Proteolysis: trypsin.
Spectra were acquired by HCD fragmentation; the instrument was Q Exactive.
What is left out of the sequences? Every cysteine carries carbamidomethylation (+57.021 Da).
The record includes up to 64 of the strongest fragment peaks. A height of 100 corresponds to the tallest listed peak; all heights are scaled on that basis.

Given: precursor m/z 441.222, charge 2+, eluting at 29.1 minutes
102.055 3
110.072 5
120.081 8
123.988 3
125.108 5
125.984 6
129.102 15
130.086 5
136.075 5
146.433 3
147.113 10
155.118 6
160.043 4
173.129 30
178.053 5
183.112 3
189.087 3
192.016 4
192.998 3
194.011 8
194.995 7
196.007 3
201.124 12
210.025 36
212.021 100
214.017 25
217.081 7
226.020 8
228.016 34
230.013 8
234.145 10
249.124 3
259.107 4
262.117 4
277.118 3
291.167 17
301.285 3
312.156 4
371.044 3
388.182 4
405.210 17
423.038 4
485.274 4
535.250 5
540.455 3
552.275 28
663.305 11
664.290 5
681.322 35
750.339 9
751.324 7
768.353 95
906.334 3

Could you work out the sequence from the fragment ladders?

The neutral mass is 880.429 Da for the 2+ precursor at m/z 441.222.

Beginning at water plus a proton (19.018), read the y ions from the C-terminus:
y1 147.113: +128.095 = K
y2 234.145: +87.032 = S
y3 291.167: +57.022 = G
y4 405.210: +114.043 = N
y5 552.275: +147.065 = F
y6 681.322: +129.047 = E
y7 768.353: +87.031 = S
Last y -> MH+ (whole peptide): 113.08 = L/I

Answer: the peptide is LSEFNGSK, with calculated mass 880.429 Da. The mass differences alone cannot distinguish L from I.

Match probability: 85%
Close rivals: ISEFNGSK (15%)
Peak identities, assuming the first: y1 at 147.11, y2 at 234.15, y3 at 291.17, y4 at 405.21, y5 at 552.28, y6 at 681.32, y7 at 768.35, b2 at 201.12, y1-H2O at 129.10, y1-NH3 at 130.09, y4-NH3 at 388.18, y5-NH3 at 535.25, y6-H2O at 663.31, y6-NH3 at 664.29, y7-H2O at 750.34, y7-NH3 at 751.32, b2-H2O at 183.11, b3-H2O at 312.16, a2 at 173.13, internal-SE-CO at 189.09, internal-SE at 217.08, internal-EF-CO at 249.12, internal-NGS at 259.11, internal-FN at 262.12, internal-EF at 277.12, immonium E at 102.06, immonium F at 120.08